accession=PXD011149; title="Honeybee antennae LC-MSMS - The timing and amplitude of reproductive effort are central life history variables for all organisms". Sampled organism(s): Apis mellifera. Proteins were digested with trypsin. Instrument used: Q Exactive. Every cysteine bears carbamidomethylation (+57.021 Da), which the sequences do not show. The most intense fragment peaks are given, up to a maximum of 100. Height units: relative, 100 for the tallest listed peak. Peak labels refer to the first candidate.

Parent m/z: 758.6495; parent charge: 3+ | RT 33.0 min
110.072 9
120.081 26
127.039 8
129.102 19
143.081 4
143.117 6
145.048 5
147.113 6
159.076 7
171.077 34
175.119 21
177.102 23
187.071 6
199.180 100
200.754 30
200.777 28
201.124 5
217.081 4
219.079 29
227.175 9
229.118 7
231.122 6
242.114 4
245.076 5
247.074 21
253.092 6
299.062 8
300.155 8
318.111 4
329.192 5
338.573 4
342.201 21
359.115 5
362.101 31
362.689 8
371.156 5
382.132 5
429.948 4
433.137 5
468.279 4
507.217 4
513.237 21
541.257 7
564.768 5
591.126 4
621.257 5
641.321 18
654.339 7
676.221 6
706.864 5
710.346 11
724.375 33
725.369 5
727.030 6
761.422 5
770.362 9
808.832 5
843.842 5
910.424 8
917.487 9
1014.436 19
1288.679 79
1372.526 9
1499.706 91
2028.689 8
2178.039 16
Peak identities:
513.237: y4
641.321: y5 +K
770.362: y6 +E
1014.436: y8 +DE
1372.526: y11 +DDQ
843.842: y14²⁺ +ANE
227.175: b2 +II
342.201: b3 +D
199.180: a2
318.111: internal MDA
362.101: internal DMD
382.132: internal HDE
433.137: internal DMDA
110.072: imm. H
Peptide: IIDMDANEDDQDEEKHDEL, probability 0.90
Mods: none; Elemental formula: C91H140N24O42S; Backbone bonds with an ion: 8 of 18; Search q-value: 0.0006; Protein match: Heat shock protein 83 (412150, A0A7M7R608); Species: Apis mellifera; Measured neutral mass: 2272.927 Da; Order taken from the database: M4-D5, A6-E8, D9-Q11, D12-E13, H16-L19